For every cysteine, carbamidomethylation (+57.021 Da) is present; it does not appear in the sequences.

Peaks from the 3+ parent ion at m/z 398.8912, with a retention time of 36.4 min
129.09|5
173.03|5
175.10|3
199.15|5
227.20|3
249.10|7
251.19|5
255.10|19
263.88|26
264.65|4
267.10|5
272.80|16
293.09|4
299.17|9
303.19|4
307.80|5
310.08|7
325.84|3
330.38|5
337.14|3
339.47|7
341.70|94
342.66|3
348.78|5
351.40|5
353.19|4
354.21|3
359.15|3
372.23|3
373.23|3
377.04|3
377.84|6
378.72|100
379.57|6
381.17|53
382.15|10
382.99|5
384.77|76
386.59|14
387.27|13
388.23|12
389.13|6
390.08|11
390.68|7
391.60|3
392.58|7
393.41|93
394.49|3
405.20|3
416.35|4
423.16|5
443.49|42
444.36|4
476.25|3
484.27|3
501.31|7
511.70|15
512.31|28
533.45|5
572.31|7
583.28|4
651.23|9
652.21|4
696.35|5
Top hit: [Carbamyl]-EHLLDQLKR [likely, 80%]
Neutral mass: 1193.652 Da
Fragment annotation:
y1	175.10
y2	303.19
y3	416.35
y4(2+)	272.80
y6(2+)	386.59
y7(2+)	443.49
y8(2+)	512.31
y8(3+)	341.70
b1	173.03
b2	310.08
b3	423.16
b5	651.23
b6(2+)	390.08
b6-H2O(2+)	381.17
b5 isotope	652.21

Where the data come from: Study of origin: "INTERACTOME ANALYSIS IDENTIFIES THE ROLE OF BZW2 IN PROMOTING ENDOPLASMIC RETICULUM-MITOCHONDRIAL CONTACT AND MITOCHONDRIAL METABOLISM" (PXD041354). The sample material stems from Homo sapiens. The sample: strain: HEK293; material: cells; genotype: stable BZW2 expression; extract: anti-FLAG immunoprecipitation. Protease: trypsin. The peptide ions were fragmented by CID; the mass spectrometer was Orbitrap Fusion. Fragments were measured at unit resolution, so match them within 0.5 m/z.